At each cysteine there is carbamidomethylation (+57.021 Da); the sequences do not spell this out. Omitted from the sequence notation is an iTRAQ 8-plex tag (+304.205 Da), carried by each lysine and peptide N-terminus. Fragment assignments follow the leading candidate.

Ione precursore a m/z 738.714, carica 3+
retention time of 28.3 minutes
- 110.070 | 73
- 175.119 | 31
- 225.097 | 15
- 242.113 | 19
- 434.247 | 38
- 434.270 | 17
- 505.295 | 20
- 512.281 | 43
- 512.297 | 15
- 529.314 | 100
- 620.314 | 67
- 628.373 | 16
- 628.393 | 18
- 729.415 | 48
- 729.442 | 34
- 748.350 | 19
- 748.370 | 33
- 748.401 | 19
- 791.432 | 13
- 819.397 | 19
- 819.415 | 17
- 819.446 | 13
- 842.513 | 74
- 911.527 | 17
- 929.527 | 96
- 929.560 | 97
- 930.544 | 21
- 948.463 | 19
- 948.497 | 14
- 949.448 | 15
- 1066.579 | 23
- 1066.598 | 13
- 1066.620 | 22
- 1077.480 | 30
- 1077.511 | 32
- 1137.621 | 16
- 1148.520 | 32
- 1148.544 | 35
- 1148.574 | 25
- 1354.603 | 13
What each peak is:
immonium H: 110.070
y1: 175.119
int(HS): 225.097
int(PGS): 242.113
b1: 434.247
b2: 505.295
y5-NH3: 512.281
y5: 529.314
b3: 620.314
y6: 628.373
y7: 729.415
b4: 748.370
b5: 819.415
y8: 842.513
y9-H2O: 911.527
y9: 929.527
b6: 948.463
y10: 1066.598
b7: 1077.511
y11: 1137.621
b8: 1148.544
b10-H2O: 1354.603
Candidate peptides:
1) EADQAEEAHSLTVPGSLR: 0.99
PTMs: only the fixed ones
Theoretical neutral mass: 2213.1231 Da
Bond coverage: 14 of 17
Protein match: Tenascin C (TNC, A0ABI7X4E5)
Protein positions: 1292-1309
Protein's organism: Felis catus
Observed mass: 2213.120 Da
Order not shown by the fragments: P14-L17

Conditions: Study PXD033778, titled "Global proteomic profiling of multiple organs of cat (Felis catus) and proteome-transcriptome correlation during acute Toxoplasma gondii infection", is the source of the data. Origin (species): Felis catus. Conditions of this sample: time: 7 days post-infection. Enzyme: trypsin. MS used: TripleTOF 5600.